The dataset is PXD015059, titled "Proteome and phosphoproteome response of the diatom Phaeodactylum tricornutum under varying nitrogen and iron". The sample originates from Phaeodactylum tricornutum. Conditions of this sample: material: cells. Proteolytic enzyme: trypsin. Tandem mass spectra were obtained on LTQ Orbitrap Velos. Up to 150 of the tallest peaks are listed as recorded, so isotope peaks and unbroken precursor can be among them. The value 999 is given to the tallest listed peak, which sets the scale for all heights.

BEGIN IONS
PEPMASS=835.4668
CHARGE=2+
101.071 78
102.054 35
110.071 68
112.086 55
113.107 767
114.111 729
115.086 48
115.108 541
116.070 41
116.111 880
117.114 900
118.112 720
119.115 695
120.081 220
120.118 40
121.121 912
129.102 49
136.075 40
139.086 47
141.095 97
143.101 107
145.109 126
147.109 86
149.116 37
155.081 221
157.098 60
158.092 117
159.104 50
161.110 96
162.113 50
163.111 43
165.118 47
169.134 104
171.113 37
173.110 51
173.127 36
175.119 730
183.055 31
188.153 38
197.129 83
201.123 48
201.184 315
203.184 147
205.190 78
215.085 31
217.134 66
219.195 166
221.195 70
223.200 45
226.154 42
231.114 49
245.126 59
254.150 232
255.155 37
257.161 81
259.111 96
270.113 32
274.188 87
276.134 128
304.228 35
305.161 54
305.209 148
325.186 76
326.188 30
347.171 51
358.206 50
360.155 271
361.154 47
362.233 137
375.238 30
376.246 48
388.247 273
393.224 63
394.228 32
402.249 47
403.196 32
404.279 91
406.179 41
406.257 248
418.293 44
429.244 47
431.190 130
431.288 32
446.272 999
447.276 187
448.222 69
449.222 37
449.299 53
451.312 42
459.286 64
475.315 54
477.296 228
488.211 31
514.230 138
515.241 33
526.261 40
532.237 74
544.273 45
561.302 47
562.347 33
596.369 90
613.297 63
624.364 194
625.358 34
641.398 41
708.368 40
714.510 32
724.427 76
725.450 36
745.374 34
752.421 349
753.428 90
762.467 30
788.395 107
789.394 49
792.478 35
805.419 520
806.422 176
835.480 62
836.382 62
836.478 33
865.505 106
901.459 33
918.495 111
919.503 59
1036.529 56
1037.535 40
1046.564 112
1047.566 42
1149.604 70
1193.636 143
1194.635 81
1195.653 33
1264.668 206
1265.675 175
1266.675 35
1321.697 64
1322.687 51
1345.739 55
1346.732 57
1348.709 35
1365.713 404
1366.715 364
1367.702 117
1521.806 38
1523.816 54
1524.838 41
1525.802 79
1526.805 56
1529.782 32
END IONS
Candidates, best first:
* [iTRAQ8plex]-TAFQIPFDATVR | near certain
Calculated monoisotopic mass: 1668.9142 Da; Precursor error: +2.9 ppm; Explained intensity: 65%; Backbone bonds with an ion: 11 of 11; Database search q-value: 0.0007; Taxon: Phaeodactylum tricornutum; Neutral mass: 1668.919 Da
Annotation:
- y4, 446.27
- tag reporter, 121.12
- tag reporter, 117.11
- tag reporter, 116.11
- tag reporter, 113.11
- y1, 175.12
- tag reporter, 114.11
- tag reporter, 118.11
- tag reporter, 119.12
- tag reporter, 115.11
- y7, 805.42
- b4, 752.42
- int. PFD, 360.16
- b1, 406.26
- b2, 477.30
- y11, 1264.67
- b3, 624.36
- y4 isotope, 447.28
- y7 isotope, 806.42
- y11 isotope, 1265.68
- y10, 1193.64
- int. PFDA, 431.19
- int. FQ, 276.13
- y1-NH3, 158.09
- y9, 1046.56
- y8, 918.50
- y7-NH3, 788.40
- b5, 865.51
- a3, 596.37
- b4 isotope, 753.43
- y2, 274.19
- y2-NH3, 257.16
- y10 isotope, 1194.64
- Imm-Q, 101.07
- a4, 724.43
- int. PFDAT, 532.24
- int. PF-CO, 217.13
- b2-H2O, 459.29
- y8 isotope, 919.50
- int. PF, 245.13
- Imm-R-NH3, 112.09
- a2, 449.30
- int. AFQ, 347.17
- y3-NH3, 358.21
- y7-NH3 isotope, 789.39
- int. TV, 201.12
- y4-NH3, 429.24
- y5, 561.30
- y5-NH3, 544.27
- y9 isotope, 1047.57
- tag reporter, 120.12
- y6, 708.37
- int. TV-CO, 173.13
- y11 2nd isotope, 1266.68
- y3, 375.24